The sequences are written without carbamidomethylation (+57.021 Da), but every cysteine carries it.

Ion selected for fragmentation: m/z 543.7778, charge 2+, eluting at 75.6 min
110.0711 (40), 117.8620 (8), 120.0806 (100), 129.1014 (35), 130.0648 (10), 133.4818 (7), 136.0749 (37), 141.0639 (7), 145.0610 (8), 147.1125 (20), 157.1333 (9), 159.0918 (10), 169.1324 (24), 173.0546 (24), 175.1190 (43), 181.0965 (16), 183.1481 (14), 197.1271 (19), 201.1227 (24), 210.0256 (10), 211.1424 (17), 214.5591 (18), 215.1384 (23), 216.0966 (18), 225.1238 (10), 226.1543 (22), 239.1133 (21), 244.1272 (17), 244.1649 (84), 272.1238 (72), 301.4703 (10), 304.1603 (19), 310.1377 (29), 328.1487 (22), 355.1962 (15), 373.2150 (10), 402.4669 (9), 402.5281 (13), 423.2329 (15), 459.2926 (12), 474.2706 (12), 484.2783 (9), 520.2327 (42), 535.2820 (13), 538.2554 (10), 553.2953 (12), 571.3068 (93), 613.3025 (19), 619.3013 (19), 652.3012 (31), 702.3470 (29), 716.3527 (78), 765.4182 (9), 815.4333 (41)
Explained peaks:
m/z 147.1125: y1
m/z 244.1649: y2
m/z 571.3068: y5
m/z 702.3470: y6
m/z 815.4333: y7
m/z 173.0546: b2
m/z 272.1238: b3
m/z 613.3025: b6
m/z 129.1014: y1-18
m/z 226.1543: y2-18
m/z 355.1962: y3-18
m/z 553.2953: y5-18
m/z 145.0610: a2
m/z 244.1272: a3
m/z 310.1377: internal PTE-18
m/z 328.1487: internal PTE
Peptide: DGVLMPTEPK - confident
Chemical formula: C47H79N11O16S
Theoretical neutral mass: 1085.5427 Da
Precursor error: -1.5 ppm
Explained intensity: 41%
Stretches of unproven order: D1-G2, T7-E8

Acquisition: Material from Sus scrofa domesticus was analysed. The proteins underwent trypsin digestion. The mass spectrometer used was Q Exactive HF, with HCD as the fragmentation method.